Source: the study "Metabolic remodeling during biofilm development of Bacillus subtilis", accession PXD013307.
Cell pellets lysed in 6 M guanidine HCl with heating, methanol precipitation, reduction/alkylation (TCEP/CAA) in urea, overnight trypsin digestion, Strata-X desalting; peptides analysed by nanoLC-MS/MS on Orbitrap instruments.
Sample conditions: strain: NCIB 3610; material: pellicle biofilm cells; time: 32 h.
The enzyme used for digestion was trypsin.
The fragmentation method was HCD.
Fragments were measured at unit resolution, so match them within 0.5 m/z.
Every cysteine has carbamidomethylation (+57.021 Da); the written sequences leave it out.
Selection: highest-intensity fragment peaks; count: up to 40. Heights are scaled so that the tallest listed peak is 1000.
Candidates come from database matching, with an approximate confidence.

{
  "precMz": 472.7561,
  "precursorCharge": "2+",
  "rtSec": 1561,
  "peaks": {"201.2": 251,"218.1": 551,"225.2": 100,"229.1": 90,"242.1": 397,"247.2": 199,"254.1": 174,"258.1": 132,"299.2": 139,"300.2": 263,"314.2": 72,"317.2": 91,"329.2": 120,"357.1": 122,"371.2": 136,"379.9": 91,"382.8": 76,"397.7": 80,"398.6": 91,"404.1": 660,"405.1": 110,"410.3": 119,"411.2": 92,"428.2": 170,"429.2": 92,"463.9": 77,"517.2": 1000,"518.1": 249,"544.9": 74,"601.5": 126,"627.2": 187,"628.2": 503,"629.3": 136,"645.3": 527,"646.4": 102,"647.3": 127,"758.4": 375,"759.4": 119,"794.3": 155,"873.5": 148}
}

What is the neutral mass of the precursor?
Subtract 1.00728 from the m/z and multiply the result by 2: 943.498 Da.

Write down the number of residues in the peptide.
It contains 9 residues.

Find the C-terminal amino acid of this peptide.
Residue: lysine (K).

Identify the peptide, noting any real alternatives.
- ADLQLGEAK, probability 99%

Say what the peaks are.
y2-NH3 (201.2) | y2 (218.1) | b3 (300.2) | y6-H2O²⁺ (314.2) | y3-H2O (329.2) | y7²⁺ (379.9) | y4 (404.1) | y4 13C (405.1) | b4-H2O (410.3) | b4 (428.2) | precursor-H2O²⁺ (463.9) | y5 (517.2) | y5 13C (518.1) | y6 (645.3) | y6 13C (646.4) | y7 (758.4) | y7 13C (759.4) | y8 (873.5)

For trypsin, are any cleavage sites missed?
It has none.

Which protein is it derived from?
Toxin YeeF (yeeF, O31506), residues 550 to 558.

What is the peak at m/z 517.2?
The peak at m/z 517.2 comes from y5, that is, the last 5 residues (LGEAK), charge 1+.